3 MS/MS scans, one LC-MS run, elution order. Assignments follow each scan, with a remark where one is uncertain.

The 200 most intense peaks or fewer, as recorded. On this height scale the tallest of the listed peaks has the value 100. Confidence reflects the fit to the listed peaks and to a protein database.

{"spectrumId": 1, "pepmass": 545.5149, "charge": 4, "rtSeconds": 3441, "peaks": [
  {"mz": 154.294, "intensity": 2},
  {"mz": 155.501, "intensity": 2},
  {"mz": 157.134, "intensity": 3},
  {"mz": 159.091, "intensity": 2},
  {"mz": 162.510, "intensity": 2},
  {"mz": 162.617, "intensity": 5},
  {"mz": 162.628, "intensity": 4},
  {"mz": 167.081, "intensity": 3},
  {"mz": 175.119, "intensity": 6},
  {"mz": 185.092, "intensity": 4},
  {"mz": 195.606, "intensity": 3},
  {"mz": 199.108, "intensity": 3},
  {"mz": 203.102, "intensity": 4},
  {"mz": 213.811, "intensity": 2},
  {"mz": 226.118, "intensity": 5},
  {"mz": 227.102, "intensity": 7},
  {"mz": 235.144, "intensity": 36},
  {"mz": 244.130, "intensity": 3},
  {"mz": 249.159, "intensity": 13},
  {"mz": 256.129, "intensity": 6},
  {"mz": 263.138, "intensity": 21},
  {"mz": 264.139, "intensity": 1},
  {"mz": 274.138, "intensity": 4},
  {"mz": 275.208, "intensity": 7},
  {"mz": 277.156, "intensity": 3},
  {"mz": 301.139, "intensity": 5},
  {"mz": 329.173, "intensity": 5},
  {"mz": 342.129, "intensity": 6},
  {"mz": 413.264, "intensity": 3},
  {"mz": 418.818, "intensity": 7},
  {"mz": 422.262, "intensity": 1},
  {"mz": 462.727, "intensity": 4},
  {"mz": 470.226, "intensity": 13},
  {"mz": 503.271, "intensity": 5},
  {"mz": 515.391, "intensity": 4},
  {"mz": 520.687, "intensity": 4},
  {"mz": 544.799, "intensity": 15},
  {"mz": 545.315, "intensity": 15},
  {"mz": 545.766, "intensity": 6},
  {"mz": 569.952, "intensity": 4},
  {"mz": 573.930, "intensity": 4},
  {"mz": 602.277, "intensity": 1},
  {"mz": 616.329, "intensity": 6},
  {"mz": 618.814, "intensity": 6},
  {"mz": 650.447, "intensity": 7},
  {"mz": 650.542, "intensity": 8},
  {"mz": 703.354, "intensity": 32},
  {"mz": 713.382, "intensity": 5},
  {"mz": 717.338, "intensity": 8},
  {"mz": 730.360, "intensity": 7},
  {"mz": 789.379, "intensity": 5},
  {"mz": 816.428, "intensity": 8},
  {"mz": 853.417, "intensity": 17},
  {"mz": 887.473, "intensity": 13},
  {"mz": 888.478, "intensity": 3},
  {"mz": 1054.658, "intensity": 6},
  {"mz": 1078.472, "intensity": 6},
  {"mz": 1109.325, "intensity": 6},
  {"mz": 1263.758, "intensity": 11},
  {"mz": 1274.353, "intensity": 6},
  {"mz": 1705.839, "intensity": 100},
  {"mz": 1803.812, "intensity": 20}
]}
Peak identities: 1705.839 = y15-H3PO4+, 235.144 = a2+, 263.138 = b2+, 1803.812 = y15+, 853.417 = y15-H3PO4++, 249.159 = internal-YL-CO, 470.226 = internal-PEDK, 717.338 = b6+, 227.102 = internal-PE, 275.208 = y2+, 616.329 = y5+, 618.814 = y11-H3PO4++, 342.129 = internal-PED, 713.382 = y6+, 199.108 = internal-PE-CO, 244.130 = internal-DK, 277.156 = internal-YL, 264.139 = b2+ isotope
Leading candidate: VYLPEDKPPPYS(+79.97)PPEDKK
Probability correct: 0.90
Modified residues: phosphorylation on S12
Chemical formula: C98H148N21O33P
Error: +0.9 ppm
Bonds covered: 6 of 17
Residues the ladder does not order: V1-Y2, P4-D6, K7-S12, P14-D16

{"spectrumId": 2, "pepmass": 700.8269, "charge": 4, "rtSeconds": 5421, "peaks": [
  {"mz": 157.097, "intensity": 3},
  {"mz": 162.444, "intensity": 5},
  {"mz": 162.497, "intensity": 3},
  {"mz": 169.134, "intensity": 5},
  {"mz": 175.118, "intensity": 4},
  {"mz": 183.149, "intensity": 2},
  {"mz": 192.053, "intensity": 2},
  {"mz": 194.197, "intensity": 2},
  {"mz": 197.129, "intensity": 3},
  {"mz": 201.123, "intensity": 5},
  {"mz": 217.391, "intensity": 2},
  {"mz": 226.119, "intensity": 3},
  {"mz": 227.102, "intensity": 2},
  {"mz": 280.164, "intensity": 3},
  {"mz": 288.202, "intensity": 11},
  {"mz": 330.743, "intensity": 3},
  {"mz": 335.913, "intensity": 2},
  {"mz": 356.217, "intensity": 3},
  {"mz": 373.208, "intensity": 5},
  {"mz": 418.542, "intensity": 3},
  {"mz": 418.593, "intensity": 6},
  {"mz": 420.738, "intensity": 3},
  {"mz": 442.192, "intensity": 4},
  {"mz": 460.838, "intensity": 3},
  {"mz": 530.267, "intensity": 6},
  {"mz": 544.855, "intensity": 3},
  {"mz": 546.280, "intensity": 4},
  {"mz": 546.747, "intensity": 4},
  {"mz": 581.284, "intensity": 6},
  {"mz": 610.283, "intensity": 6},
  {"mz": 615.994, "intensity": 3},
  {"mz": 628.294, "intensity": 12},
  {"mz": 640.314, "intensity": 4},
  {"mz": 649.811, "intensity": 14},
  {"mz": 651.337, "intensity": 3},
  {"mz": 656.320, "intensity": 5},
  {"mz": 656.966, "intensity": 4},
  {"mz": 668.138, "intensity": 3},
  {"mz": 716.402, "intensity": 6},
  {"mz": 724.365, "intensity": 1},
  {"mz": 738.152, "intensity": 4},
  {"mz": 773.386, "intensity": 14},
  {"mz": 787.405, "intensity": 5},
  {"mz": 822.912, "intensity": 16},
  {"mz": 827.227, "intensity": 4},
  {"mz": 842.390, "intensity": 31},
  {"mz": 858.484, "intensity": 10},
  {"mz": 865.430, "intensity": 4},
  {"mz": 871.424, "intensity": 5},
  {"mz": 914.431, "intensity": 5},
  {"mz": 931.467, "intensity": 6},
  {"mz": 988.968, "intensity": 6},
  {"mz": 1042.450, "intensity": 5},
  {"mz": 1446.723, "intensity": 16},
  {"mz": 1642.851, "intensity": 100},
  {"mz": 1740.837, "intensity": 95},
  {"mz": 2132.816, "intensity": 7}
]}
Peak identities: 1642.851 = y14-H3PO4+, 1740.837 = y14+, 842.390 = b8+, 1446.723 = y12-H3PO4+, 628.294 = b6+, 288.202 = y2+, 610.283 = b6-H2O+, 656.320 = y10-NH3++, 169.134 = internal-PV-CO, 914.431 = y15++, 1042.450 = b10-H2O+, 865.430 = y15-H3PO4++, 442.192 = b4+, 175.118 = y1+, 546.280 = y4+, 226.119 = internal-PQ, 197.129 = internal-PV, 420.738 = y7-H2O++, 157.097 = a2+
Leading candidate: SPQESVVDMSPVESFRS(+79.97)PSKEELR
Probability correct: 0.45
Alternatives: SPQESVVDMSPVESFRSPS(+79.97)KEELR, 0.25; SPQESVVDMSPVES(+79.97)FRSPSKEELR, 0.15
From protein: Syndetin-like isoform X1 (LOC113062046, A0A6P6LV77)

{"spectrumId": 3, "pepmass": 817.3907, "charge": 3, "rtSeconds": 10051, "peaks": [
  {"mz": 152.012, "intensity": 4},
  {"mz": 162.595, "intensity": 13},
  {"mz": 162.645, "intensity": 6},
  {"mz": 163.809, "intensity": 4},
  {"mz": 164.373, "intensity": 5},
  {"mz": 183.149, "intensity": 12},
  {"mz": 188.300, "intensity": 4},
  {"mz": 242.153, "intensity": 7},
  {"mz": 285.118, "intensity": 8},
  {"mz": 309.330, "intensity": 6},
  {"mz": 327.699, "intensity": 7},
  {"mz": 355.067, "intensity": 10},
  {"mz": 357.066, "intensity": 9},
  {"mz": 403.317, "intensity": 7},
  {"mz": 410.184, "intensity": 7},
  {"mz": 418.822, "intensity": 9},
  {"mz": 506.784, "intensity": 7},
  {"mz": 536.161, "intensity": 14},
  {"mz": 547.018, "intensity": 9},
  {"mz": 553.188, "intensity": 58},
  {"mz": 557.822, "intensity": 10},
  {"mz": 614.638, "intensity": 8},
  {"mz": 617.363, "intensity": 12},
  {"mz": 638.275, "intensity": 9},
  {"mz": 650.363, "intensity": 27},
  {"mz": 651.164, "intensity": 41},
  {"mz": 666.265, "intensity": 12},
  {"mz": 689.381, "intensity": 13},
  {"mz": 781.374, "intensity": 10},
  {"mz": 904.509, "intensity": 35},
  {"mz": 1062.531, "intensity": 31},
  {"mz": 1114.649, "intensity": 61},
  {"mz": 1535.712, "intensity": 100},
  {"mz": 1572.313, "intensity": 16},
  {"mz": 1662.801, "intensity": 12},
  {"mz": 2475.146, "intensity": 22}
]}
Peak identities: 1535.712 = b15-H3PO4+, 1114.649 = y11+, 553.188 = b5-H3PO4+, 651.164 = b5+, 904.509 = y9+, 617.363 = y6+, 666.265 = b6-H3PO4+, 557.822 = y11++
Leading candidate: (-17.03)-QES(+79.97)QDIVLGGDMPISSIQATVAK
Probability correct: 0.90
Modified residues: cyclisation to pyroglutamate on the N-terminus and phosphorylation on S3
Chemical formula: C101H169N26O40PS
Error: +2.2 ppm
Bonds covered: 4 of 22
From protein: Tyrosine-protein phosphatase non-receptor type 23 (ptpn23a, A0A6P6R3D2)
Residues the ladder does not order: Q1-D5, I6-M12, P13-I14, S15-I17, Q18-K23

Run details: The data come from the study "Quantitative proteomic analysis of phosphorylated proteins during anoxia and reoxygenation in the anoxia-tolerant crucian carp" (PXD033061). The material is from Carassius carassius. Sample conditions: material: brain; extract: phosphopeptides (TiO2 enrichment). The digestion used trypsin. Recorded on Q Exactive.